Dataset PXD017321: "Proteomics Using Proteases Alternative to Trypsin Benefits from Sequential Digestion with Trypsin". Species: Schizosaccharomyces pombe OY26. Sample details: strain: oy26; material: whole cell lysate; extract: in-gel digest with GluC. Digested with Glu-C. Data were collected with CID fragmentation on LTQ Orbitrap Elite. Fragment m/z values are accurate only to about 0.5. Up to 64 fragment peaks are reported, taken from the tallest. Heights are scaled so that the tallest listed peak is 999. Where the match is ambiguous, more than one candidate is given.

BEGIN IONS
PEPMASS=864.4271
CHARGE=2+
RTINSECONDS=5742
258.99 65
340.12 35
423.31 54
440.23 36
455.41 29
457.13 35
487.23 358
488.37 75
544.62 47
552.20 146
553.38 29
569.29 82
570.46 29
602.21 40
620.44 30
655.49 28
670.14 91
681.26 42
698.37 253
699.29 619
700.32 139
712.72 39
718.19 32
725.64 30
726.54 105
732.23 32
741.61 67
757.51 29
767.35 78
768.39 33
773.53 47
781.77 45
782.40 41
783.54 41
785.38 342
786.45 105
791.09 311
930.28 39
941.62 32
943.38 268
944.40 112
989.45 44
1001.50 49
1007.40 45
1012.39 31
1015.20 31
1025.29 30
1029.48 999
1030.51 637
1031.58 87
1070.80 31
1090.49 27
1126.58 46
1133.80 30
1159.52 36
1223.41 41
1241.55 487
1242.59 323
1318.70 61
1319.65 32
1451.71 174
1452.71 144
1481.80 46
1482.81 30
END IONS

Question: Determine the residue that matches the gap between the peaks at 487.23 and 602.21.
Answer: Observed 114.98, residue mass 115.03, matched to aspartate (D).

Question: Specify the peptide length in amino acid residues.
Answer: Residues: 15.

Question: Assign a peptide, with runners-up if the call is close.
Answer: VRIAEESPFPDPIEE
Confidence in the match: 0.99

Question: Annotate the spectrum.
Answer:
| m/z | ion |
|---|---|
| 487.23 | y4 |
| 602.21 | y5 +D |
| 699.29 | y6 +P |
| 943.38 | y8 +PF |
| 1159.52 | y10 +ES |
| 440.23 | b4 |
| 569.29 | b5 +E |
| 698.37 | b6 +E |
| 785.38 | b7 +S |
| 1029.48 | b9 +PF |
| 1126.58 | b10 +P |
| 1241.55 | b11 +D |
| 670.14 | b12++ +P |
| 1451.71 | b13 +I |
| 726.54 | b13++ |
| 791.09 | b14++ +E |
| 258.99 | y2-H2O |
| 423.31 | b4-NH3 |
| 552.20 | b5-NH3 |
| 767.35 | b7-H2O |
| 1001.50 | a9 |
| 488.37 | y4 isotope |
| 553.38 | b5-NH3 isotope |
| 570.46 | b5 isotope |
| 700.32 | y6 isotope |
| 786.45 | b7 isotope |
| 944.40 | y8 isotope |
| 1242.59 | b11 isotope |
| 1452.71 | b13 isotope |

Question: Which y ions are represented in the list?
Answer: y4, y5, y6, y8 and y10.

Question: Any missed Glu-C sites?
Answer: Missed cleavage count: 3; located after E5, E6 and E14.

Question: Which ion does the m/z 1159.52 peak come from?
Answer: m/z 1159.52 represents y10, namely the last 10 residues (ESPFPDPIEE), charge 1+.

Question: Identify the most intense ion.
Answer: Ion b9 is the peak at m/z 1029.48: the first 9 residues (VRIAEESPF), charge 1+.